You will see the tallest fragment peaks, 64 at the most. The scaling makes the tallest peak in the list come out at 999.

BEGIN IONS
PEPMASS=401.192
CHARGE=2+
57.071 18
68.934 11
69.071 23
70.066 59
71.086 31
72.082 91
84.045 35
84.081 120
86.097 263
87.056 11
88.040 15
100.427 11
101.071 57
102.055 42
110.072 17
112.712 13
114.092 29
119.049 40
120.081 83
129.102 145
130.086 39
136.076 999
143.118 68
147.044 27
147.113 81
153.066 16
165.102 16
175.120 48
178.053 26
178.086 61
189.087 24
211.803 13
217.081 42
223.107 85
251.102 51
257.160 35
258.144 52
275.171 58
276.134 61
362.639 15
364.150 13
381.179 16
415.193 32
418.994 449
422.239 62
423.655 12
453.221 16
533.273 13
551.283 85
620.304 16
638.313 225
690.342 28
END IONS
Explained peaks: no ion series assigned
Possible sequences: unknown
Neutral mass: 800.369 Da

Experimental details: The analysed material came from Flavobacterium johnsoniae. Recorded for this sample: strain: CJ1827 (streptomycin-resistant derivative of ATCC 17061); material: cell lysate; medium: Casitone Yeast Extract (CYE); extract: anti-GFP co-immunoprecipitation after DSSO cross-linking. The protease here was trypsin. Acquisition was done on Q Exactive Plus. These are deconvoluted peaks, so an ion of higher charge, the precursor included, can appear at its 1+ m/z.